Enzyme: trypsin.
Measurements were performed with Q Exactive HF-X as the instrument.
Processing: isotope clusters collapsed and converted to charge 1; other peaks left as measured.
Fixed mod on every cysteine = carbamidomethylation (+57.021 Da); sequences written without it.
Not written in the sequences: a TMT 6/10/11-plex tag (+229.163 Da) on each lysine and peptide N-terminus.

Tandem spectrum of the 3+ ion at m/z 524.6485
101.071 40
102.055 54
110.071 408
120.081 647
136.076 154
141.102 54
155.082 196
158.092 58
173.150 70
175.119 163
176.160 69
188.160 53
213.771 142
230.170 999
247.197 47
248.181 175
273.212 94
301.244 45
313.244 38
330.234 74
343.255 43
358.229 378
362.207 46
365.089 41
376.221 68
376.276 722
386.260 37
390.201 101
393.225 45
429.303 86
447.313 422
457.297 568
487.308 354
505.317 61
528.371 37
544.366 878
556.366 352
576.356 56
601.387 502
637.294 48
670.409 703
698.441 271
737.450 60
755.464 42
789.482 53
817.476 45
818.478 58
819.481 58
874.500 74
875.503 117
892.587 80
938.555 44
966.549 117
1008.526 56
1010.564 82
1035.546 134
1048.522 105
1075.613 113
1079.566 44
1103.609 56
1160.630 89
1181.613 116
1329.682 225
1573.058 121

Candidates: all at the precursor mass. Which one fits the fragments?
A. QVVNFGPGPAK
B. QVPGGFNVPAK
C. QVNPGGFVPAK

A, that is, QVVNFGPGPAK. Tally of matched b and y ions: 12 for A, 5 for B and 5 for C.

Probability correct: 99%
Fragment annotation: y1 +K (376.276), y2 +A (447.313), y3 +P (544.366), y4 +G (601.387), y5 +P (698.441), y6 +G (755.464), b1 +Q (358.229), b2 +V (457.297), b3 +V (556.366), b4 +N (670.409), b5 +F (817.476), b6 +G (874.500), b8-18 (1010.564), a1 (330.234), a2 (429.303), a3 (528.371), a5 (789.482), int(GP) (155.082), immonium Q (101.071), immonium F (120.081), tag ion (230.170)